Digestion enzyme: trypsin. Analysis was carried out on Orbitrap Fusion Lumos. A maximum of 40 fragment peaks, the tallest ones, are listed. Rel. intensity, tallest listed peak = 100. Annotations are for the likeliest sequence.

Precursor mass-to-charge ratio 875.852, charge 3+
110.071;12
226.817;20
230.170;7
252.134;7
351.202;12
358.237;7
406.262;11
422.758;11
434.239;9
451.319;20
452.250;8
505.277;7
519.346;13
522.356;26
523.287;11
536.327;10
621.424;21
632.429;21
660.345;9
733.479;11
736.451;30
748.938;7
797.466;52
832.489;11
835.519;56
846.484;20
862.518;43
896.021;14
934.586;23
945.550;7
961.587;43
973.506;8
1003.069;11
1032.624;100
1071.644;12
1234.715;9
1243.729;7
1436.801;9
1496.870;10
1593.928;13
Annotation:
451.32	y1 +K[TMTpro]
522.36	y2 +A
621.42	y3 +V
736.45	y4 +D
835.52	y5 +V
934.59	y6 +V
1071.64	y7 +H
536.33	y7(2+)
1243.73	y9 +TA
1496.87	y12 +PGV
748.94	y12(2+)
1593.93	y13 +P
797.47	y13(2+)
406.26	b1 +[TMTpro]-T
519.35	b2 +L
632.43	b3 +L
733.48	b4 +T
862.52	b5 +Q[Deamidated]
961.59	b6 +V
1032.62	b7 +A
846.48	b14(2+)
896.02	b15(2+) +V
945.55	b16(2+) +V
1003.07	b17(2+) +D
252.13	int PPG
351.20	int PPGV
452.25	int PPGVT
523.29	int PPGVTA
110.07	immonium H
Sequence: [TMTpro]-TLLTQ[Deamidated]VAPPGVTAHVVDVAK[TMTpro] - almost certain, 99%
PTMs: a TMTpro tag on the N-terminus, deamidation on Q5 and a TMTpro tag on K20 | Calculated mass: 2624.5398 Da | Matched intensity: 85% | Cleavages seen: 16 of 19 | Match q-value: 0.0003 | Observed mass: 2624.534 Da | Order not shown by the fragments: P9-V11, T12-A13